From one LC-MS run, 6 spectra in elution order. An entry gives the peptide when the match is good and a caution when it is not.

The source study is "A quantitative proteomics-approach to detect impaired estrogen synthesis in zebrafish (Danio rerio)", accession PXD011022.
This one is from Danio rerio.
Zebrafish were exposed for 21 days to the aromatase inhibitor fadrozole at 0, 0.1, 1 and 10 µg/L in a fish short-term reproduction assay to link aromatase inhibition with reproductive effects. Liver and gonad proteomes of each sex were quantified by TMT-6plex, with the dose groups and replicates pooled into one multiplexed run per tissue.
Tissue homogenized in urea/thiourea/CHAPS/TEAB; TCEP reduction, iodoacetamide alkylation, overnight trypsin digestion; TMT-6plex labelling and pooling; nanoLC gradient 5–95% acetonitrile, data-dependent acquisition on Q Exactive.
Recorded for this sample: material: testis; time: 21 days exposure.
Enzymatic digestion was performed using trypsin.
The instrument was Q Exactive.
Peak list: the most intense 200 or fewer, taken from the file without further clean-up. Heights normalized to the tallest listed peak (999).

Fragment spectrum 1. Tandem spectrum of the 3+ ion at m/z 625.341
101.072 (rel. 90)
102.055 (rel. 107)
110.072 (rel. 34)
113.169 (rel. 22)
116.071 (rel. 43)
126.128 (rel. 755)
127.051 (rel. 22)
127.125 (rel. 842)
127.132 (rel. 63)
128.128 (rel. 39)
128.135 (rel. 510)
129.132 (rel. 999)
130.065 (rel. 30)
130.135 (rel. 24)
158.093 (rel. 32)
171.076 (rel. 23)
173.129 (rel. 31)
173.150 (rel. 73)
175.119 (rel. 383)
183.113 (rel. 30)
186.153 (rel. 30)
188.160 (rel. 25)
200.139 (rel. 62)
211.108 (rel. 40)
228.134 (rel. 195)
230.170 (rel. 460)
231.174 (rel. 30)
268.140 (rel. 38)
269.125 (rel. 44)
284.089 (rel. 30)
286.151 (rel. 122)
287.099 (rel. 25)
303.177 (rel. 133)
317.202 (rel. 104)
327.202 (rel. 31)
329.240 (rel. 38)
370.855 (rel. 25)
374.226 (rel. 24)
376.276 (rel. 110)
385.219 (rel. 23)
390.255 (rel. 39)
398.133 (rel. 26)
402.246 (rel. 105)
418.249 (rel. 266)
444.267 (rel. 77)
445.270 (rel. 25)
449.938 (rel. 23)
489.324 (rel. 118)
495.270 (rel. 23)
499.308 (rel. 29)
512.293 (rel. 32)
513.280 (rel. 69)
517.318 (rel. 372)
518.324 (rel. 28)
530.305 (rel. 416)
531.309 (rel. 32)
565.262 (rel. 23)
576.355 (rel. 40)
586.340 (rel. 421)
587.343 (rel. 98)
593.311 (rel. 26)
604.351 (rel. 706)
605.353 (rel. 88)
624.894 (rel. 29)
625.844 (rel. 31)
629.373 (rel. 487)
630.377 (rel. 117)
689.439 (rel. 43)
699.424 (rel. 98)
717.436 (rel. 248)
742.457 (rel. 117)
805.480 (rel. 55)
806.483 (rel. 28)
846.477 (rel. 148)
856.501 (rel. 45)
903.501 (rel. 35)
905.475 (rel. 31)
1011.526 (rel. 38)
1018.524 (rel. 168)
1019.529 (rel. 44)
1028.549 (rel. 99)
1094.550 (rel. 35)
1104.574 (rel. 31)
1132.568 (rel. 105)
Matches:
1. [TMT6plex]-STVSLEGDNLVQVQR (99%)
Calculated mass: 1873.0108 Da; Explained intensity: 89%; Bond coverage: 14 of 14
Matched peaks: [(101.072, "immonium Q"), (102.055, "immonium E"), (126.128, "reporter"), (127.125, "reporter"), (127.132, "reporter"), (128.128, "reporter"), (128.135, "reporter"), (129.132, "reporter"), (130.135, "reporter"), (158.093, "y(1)-NH3"), (175.119, "y(1)"), (200.139, "int NL-CO"), (228.134, "int NL"), (230.170, "tag ion"), (231.174, "tag ion isotope"), (286.151, "y(2)-NH3"), (287.099, "int GDN"), (303.177, "y(2)"), (317.202, "b(1)"), (327.202, "int NLV"), (385.219, "y(3)-NH3"), (390.255, "a(2)"), (402.246, "y(3)"), (418.249, "b(2)"), (489.324, "a(3)"), (499.308, "b(3)-H2O"), (512.293, "y(4)-H2O"), (513.280, "y(4)-NH3"), (517.318, "b(3)"), (518.324, "b(3) isotope"), (530.305, "y(4)"), (531.309, "y(4) isotope"), (576.355, "a(4)"), (586.340, "b(4)-H2O"), (587.343, "b(4)-H2O isotope"), (604.351, "b(4)"), (605.353, "b(4) isotope"), (629.373, "y(5)"), (630.377, "y(5) isotope"), (689.439, "a(5)"), (699.424, "b(5)-H2O"), (717.436, "b(5)"), (742.457, "y(6)"), (846.477, "b(6)"), (856.501, "y(7)"), (903.501, "b(7)"), (1011.526, "y(9)-NH3"), (1018.524, "b(8)"), (1019.529, "b(8) isotope"), (1028.549, "y(9)"), (1104.574, "a(9)"), (1132.568, "b(9)")]

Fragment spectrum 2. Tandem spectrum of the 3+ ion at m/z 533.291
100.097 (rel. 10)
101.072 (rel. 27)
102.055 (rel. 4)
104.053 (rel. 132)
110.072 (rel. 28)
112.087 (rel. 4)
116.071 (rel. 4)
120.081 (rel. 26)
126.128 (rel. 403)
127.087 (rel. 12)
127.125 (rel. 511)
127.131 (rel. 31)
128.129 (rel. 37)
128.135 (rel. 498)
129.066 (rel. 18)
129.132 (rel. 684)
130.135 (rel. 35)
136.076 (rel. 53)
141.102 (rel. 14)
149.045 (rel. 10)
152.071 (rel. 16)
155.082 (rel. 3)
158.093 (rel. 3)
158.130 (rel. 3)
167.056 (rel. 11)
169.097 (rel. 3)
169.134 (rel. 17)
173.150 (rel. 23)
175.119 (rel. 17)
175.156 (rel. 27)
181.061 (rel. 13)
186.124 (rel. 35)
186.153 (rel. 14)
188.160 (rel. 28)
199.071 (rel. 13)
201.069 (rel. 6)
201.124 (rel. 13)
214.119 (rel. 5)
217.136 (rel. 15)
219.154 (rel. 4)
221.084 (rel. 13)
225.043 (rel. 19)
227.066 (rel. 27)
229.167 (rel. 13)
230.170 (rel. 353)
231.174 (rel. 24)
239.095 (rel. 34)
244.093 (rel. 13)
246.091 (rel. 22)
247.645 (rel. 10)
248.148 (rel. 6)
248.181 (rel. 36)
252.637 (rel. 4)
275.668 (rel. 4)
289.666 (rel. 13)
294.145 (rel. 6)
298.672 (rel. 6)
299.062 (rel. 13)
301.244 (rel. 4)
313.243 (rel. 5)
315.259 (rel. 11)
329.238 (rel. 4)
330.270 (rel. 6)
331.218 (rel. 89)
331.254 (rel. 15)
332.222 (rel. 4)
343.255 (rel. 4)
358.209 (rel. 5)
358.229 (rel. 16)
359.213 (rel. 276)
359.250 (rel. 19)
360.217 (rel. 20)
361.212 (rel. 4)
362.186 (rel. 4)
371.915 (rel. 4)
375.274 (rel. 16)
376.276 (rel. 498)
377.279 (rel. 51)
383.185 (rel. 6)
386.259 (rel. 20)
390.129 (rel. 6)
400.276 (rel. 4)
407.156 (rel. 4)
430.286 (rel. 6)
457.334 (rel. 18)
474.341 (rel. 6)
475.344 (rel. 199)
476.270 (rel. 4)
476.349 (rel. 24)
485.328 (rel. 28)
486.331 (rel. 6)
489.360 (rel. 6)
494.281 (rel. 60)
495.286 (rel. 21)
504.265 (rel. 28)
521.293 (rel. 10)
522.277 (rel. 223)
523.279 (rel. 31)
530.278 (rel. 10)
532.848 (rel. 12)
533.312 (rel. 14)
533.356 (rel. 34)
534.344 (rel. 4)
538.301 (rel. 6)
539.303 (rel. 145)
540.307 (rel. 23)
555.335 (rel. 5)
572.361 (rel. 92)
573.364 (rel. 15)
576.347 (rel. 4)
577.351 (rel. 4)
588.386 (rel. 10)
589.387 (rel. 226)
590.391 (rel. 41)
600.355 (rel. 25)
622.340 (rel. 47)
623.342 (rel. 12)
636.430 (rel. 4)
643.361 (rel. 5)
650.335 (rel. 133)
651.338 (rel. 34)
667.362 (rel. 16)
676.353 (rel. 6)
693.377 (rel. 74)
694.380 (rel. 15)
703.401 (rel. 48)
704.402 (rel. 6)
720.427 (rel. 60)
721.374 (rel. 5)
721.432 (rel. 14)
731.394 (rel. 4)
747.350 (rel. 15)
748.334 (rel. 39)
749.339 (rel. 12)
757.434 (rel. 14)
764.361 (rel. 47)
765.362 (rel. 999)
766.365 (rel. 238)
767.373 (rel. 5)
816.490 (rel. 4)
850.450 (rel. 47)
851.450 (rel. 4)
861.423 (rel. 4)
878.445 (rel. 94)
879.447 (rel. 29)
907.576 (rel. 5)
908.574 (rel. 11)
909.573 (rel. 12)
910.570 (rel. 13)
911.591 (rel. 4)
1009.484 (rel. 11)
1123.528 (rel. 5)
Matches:
1. [TMT6plex]-EYQDLMNVK[TMT6plex] (99%)
Calculated mass: 1596.8587 Da; Explained intensity: 84%; Bond coverage: 8 of 8
Matched peaks: [(101.072, "immonium Q"), (102.055, "immonium E"), (104.053, "immonium M"), (126.128, "reporter"), (127.125, "reporter"), (127.131, "reporter"), (128.129, "reporter"), (128.135, "reporter"), (129.132, "reporter"), (130.135, "reporter"), (136.076, "immonium Y"), (186.124, "int NV-CO"), (214.119, "int NV"), (230.170, "tag ion"), (231.174, "tag ion isotope"), (244.093, "int QD"), (246.091, "int MN"), (331.218, "a(1)"), (332.222, "a(1) isotope"), (359.213, "b(1)"), (359.250, "y(1)-NH3"), (360.217, "b(1) isotope"), (376.276, "y(1)"), (377.279, "y(1) isotope"), (407.156, "int YQD"), (457.334, "y(2)-H2O"), (475.344, "y(2)"), (476.349, "y(2) isotope"), (494.281, "a(2)"), (495.286, "a(2) isotope"), (504.265, "b(2)-H2O"), (522.277, "b(2)"), (523.279, "b(2) isotope"), (572.361, "y(3)-NH3"), (573.364, "y(3)-NH3 isotope"), (589.387, "y(3)"), (590.391, "y(3) isotope"), (622.340, "a(3)"), (623.342, "a(3) isotope"), (650.335, "b(3)"), (651.338, "b(3) isotope"), (703.401, "y(4)-NH3"), (704.402, "y(4)-NH3 isotope"), (720.427, "y(4)"), (721.432, "y(4) isotope"), (747.350, "b(4)-H2O"), (748.334, "b(4)-NH3"), (749.339, "b(4)-NH3 isotope"), (765.362, "b(4)"), (766.365, "b(4) isotope"), (767.373, "b(4) 2nd isotope"), (816.490, "y(5)-NH3"), (850.450, "a(5)"), (851.450, "a(5) isotope"), (861.423, "b(5)-NH3"), (878.445, "b(5)"), (879.447, "b(5) isotope"), (1009.484, "b(6)"), (1123.528, "b(7)")]

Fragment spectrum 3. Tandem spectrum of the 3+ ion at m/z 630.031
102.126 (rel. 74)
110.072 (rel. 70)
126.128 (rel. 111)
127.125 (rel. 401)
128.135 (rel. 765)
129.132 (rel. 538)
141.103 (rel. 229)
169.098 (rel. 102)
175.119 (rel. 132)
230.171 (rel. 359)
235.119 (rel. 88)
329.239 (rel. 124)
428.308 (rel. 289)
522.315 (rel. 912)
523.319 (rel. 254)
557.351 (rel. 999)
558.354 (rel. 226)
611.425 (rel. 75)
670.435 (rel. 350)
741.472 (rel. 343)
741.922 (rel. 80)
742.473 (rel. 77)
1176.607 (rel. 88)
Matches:
1. [TMT6plex]-VVEIAPATQLDPHLR (99%)
Calculated mass: 1887.0781 Da; Explained intensity: 95%; Bond coverage: 7 of 14
Matched peaks: [(110.072, "immonium H"), (126.128, "reporter"), (127.125, "reporter"), (128.135, "reporter"), (129.132, "reporter"), (141.103, "int AP-CO"), (169.098, "int AP"), (175.119, "y(1)"), (230.171, "tag ion"), (235.119, "int PH"), (329.239, "b(1)"), (428.308, "b(2)"), (522.315, "y(4)"), (523.319, "y(4) isotope"), (557.351, "b(3)"), (558.354, "b(3) isotope"), (670.435, "b(4)"), (741.472, "b(5)"), (742.473, "b(5) isotope")]

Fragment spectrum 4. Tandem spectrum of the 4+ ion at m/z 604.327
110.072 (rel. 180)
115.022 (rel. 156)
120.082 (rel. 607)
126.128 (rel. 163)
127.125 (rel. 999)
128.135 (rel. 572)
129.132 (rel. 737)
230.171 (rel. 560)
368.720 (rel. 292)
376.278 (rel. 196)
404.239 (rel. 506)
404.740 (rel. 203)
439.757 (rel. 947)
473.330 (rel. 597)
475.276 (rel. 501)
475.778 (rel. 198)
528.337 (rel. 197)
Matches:
1. [TMT6plex]-VQAHAAAALINFTEDC[Carbamidomethyl]PK[TMT6plex] (90%)
Calculated mass: 2413.2830 Da; Explained intensity: 98%; Bond coverage: 7 of 17
Matched peaks: [(110.072, "immonium H"), (120.082, "immonium F"), (126.128, "reporter"), (127.125, "reporter"), (128.135, "reporter"), (129.132, "reporter"), (230.171, "tag ion"), (368.720, "b(5) 2+"), (376.278, "y(1)"), (404.239, "b(6) 2+"), (404.740, "b(6) 2+ isotope"), (439.757, "b(7) 2+"), (473.330, "y(2)"), (475.276, "b(8) 2+"), (475.778, "b(8) 2+ isotope"), (528.337, "b(3)")]

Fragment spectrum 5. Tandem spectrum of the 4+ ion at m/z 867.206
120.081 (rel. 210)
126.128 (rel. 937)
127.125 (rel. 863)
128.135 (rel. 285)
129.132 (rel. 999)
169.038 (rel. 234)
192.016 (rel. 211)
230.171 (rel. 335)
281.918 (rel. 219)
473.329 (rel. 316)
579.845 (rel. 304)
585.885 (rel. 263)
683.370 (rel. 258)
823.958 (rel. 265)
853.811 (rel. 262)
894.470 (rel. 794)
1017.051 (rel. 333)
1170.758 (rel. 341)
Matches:
1. [TMT6plex]-NTDIQK[TMT6plex]PDYLATVDINPQSPNFC[Carbamidomethyl]K[TMT6plex] (60%)
Matched peaks: [(120.081, "immonium F"), (126.128, "reporter"), (127.125, "reporter"), (128.135, "reporter"), (129.132, "reporter"), (230.171, "tag ion"), (579.845, "b(6) 2+"), (683.370, "y(3)"), (823.958, "b(10) 2+"), (894.470, "y(5)"), (1017.051, "b(14) 2+")]

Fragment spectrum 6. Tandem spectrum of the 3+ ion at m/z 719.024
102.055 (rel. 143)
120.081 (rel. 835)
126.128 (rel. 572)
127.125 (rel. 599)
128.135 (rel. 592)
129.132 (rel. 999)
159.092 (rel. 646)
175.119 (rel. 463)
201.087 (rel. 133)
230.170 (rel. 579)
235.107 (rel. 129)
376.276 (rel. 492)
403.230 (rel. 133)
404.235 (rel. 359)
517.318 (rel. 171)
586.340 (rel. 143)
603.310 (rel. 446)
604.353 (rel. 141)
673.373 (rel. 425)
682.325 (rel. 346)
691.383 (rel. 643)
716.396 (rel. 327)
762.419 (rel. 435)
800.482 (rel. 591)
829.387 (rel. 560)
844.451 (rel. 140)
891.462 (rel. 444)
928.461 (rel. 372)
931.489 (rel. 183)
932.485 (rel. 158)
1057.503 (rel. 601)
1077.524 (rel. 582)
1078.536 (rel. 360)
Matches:
1. [TMT6plex]-SSLSSAEADFSQLAELDR (99%)
Calculated mass: 2154.0643 Da; Explained intensity: 74%; Bond coverage: 13 of 17
Matched peaks: [(102.055, "immonium E"), (120.081, "immonium F"), (126.128, "reporter"), (127.125, "reporter"), (128.135, "reporter"), (129.132, "reporter"), (175.119, "y(1)"), (201.087, "int AE"), (230.170, "tag ion"), (235.107, "int FS"), (403.230, "y(3)"), (404.235, "b(2)"), (517.318, "b(3)"), (586.340, "b(4)-H2O"), (603.310, "y(5)"), (604.353, "b(4)"), (673.373, "b(5)-H2O"), (691.383, "b(5)"), (716.396, "y(6)"), (762.419, "b(6)"), (844.451, "y(7)"), (891.462, "b(7)"), (931.489, "y(8)"), (932.485, "y(8) isotope"), (1077.524, "b(9)"), (1078.536, "b(9) isotope")]